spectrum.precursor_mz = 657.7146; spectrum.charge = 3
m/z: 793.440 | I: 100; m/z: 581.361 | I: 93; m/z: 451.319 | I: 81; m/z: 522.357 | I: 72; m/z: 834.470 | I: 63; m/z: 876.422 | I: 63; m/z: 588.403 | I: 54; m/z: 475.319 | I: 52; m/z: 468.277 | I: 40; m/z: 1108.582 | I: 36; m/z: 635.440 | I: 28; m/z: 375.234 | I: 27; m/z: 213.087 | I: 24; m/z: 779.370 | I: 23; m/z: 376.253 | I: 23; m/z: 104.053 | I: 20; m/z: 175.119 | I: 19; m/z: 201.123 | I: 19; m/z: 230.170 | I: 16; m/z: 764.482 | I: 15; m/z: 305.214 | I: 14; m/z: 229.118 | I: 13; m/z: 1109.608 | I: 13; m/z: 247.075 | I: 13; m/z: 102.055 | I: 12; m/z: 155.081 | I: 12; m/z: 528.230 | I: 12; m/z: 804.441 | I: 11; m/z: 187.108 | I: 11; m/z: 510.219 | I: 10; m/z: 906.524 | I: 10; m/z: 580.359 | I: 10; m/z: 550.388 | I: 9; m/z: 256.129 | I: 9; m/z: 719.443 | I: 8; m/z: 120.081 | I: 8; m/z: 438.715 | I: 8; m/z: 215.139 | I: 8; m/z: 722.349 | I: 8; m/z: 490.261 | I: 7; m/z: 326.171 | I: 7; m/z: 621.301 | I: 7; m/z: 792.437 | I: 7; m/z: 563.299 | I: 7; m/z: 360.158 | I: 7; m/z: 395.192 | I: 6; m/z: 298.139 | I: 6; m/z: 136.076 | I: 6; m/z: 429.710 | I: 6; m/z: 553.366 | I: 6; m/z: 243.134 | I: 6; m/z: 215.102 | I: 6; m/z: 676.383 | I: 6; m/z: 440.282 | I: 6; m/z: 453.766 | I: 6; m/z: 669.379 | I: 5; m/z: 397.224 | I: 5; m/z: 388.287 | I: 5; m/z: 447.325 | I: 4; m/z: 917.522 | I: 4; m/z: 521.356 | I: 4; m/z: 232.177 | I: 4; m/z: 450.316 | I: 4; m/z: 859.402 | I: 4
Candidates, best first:
1. [TMTpro]-YLPDLSDVELAK[TMTpro] [very strong]
PTMs: a TMTpro tag on the N-terminus and a TMTpro tag on K12
Chemical formula: C78[13C]14H149N15[15N]4O27
Precursor mass error: -0.1 ppm
Matched intensity: 52%
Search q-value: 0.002
Stretches of unproven order: P3-D4, S6-D7
Assignments: 793.440: b4 | 581.361: b2 | 451.319: y1 | 522.357: y2 | 468.277: b1 | 1108.582: b7 | 635.440: y3 | 213.087: int. PD | 201.123: int. LS | 764.482: y4 | 305.214: intact tag | 229.118: int. DL | 102.055: imm E | 528.230: int. PDLSD | 187.108: int. DV-CO | 906.524: b5 | 215.139: int. EL-CO | 326.171: int. LPD | 136.076: imm Y | 553.366: a2 | 243.134: int. EL | 215.102: int. DV | 440.282: a1

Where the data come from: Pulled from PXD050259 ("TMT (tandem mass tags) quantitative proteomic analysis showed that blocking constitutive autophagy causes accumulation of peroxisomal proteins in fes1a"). The biological material was derived from Arabidopsis thaliana. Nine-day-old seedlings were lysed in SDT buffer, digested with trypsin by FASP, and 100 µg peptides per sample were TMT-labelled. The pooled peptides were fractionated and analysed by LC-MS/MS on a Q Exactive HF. The sample: material: seedlings; medium: MS solid medium. Peptides were produced with trypsin as the protease. Acquired on Q Exactive HF with HCD.